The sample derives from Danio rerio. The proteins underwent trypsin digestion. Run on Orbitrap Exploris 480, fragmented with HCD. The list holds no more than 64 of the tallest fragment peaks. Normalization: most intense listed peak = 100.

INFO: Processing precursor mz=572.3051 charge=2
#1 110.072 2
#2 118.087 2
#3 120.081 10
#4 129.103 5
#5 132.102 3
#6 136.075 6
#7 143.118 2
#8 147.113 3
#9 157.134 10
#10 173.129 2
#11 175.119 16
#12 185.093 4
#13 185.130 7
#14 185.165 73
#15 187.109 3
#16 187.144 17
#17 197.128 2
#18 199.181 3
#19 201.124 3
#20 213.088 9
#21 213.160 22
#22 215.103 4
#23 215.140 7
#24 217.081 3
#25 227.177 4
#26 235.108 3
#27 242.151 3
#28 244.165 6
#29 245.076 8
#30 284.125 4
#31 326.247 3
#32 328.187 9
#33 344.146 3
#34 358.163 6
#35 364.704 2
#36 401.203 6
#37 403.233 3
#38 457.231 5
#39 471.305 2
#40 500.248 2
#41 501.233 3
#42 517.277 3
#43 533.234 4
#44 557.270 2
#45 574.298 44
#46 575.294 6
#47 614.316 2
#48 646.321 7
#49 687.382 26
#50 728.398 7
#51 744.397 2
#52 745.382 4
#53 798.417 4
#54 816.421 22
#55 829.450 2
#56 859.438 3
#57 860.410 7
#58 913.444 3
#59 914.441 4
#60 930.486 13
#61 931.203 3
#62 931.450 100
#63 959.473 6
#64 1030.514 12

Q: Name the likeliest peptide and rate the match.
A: LVDELGNLDR - almost certain, 99%

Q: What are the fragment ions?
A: 175.119 y(1) | 185.165 a(2) | 187.109 int VD-CO | 213.160 b(2) | 215.103 int VD | 217.081 int DE-CO | 245.076 int DE | 328.187 b(3) | 344.146 int VDE | 358.163 int DEL | 403.233 y(3) | 457.231 b(4) | 500.248 y(4)-NH3 | 517.277 y(4) | 557.270 y(5)-NH3 | 574.298 y(5) | 687.382 y(6) | 798.417 y(7)-H2O | 816.421 y(7) | 913.444 y(8)-H2O | 931.450 y(8) | 1030.514 y(9)

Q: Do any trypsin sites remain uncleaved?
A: Zero missed sites.

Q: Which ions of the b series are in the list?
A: b2, b3 and b4.

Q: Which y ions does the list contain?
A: y1, y3, y4, y5, y6, y7, y8 and y9.